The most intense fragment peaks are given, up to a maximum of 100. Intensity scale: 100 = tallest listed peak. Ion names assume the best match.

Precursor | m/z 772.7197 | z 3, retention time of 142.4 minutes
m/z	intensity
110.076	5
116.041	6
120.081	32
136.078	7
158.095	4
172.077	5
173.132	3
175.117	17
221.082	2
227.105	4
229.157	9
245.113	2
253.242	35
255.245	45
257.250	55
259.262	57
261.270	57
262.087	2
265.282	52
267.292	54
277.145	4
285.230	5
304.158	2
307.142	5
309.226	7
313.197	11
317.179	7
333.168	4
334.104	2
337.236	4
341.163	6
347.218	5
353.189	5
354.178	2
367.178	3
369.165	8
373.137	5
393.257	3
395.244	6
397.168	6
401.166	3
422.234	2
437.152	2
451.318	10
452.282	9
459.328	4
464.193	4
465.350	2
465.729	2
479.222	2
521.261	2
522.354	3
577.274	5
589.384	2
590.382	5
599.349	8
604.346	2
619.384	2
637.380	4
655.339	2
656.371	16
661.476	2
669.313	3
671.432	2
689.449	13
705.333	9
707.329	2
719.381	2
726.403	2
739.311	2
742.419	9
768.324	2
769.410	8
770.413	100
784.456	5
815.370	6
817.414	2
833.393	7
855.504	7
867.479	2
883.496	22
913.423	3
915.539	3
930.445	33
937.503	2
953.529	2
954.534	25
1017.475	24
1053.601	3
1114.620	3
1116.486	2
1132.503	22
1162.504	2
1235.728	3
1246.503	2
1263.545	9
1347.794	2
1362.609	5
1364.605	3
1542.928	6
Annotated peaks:
y1: 175.117
y2: 304.158
y3: 464.193
y4: 577.274
y5: 705.333
y6: 833.393
y7: 930.445
y7²⁺: 465.729
y8: 1017.475
y9: 1132.503
y10: 1263.545
y11: 1362.609
b1: 452.282
b2: 599.349
b3: 656.371
b4: 770.413
b5: 883.496
b6: 954.534
b7: 1053.601
y7-NH3: 913.423
b6-NH3: 937.503
a4: 742.419
a5: 855.504
internal MDS: 334.104
internal PQQ: 354.178
immonium F: 120.081
Best hit: (+304.21)-FFGNLAVMDSPQQIC(+57.02)ER
Confidence: firm
Modifications: a TMTpro tag on the N-terminus and carbamidomethylation on C15; Calculated mass: 2315.1363 Da; Bond coverage: 16 of 16; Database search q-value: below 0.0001; Residues whose order the peaks leave open: none

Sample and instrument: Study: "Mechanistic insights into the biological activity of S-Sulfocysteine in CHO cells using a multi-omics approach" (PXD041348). Sample origin: Cricetulus griseus. Conditions of this sample: run type: fraction series; strain: CHO-K1 GS; material: cells; extract: tryptic peptides, high pH reversed-phase fraction; fraction: fraction 3. The enzyme used for digestion was trypsin. Measured on timsTOF Pro.